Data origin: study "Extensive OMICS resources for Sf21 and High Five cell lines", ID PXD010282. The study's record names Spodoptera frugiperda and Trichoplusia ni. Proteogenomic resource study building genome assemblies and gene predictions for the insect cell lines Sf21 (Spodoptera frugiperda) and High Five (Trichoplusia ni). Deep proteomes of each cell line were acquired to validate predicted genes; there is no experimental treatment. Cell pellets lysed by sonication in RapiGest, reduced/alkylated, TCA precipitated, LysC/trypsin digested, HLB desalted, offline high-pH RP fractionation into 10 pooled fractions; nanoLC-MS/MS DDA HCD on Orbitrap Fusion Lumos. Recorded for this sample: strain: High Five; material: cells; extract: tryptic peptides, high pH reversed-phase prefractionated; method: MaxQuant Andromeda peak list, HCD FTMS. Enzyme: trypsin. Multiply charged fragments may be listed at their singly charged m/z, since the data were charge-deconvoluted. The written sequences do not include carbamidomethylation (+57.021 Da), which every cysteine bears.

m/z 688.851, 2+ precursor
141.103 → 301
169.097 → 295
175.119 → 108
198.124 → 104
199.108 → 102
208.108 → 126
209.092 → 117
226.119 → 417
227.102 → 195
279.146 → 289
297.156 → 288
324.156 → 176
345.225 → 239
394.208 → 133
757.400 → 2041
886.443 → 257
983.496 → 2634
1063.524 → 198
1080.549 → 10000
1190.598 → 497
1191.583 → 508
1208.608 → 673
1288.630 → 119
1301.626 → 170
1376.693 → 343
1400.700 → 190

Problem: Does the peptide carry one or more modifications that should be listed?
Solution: No, there is none to report.

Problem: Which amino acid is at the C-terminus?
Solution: Arginine [R].

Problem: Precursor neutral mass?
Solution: It is 1375.687 Da, since (m/z − 1.00728) × 2 gives that value.

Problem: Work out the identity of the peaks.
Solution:
m/z 175.119: y1 +R
m/z 345.225: y3 +GI
m/z 757.400: y6 +PWE
m/z 886.443: y7 +E
m/z 983.496: y8 +P
m/z 1080.549: y9 +P
m/z 1208.608: y10 +Q
m/z 169.097: b2 +AP
m/z 297.156: b3 +Q
m/z 394.208: b4 +P
m/z 1063.524: y9-NH3
m/z 1190.598: y10-H2O
m/z 1191.583: y10-NH3
m/z 1288.630: y11-NH3
m/z 279.146: b3-H2O
m/z 141.103: a2
m/z 1376.693: parent
m/z 198.124: internal-PQ-CO
m/z 199.108: internal-PE-CO
m/z 209.092: internal-PE-H2O
m/z 226.119: internal-PQ
m/z 227.102: internal-PE
m/z 324.156: internal-PPE

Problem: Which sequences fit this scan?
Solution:
* APQPPEPWEGIR, 99%

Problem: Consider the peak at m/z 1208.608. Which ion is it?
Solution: The signal at m/z 1208.608 is annotated y10: the last 10 residues (QPPEPWEGIR), charge 1+.

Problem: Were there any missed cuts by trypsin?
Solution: None were missed.

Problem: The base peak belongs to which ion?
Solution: The ion observed at m/z 1080.549 is y9. It represents the last 9 residues (PPEPWEGIR), charge 1+.

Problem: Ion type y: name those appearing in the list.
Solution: y1, y3, y6, y7, y8, y9 and y10.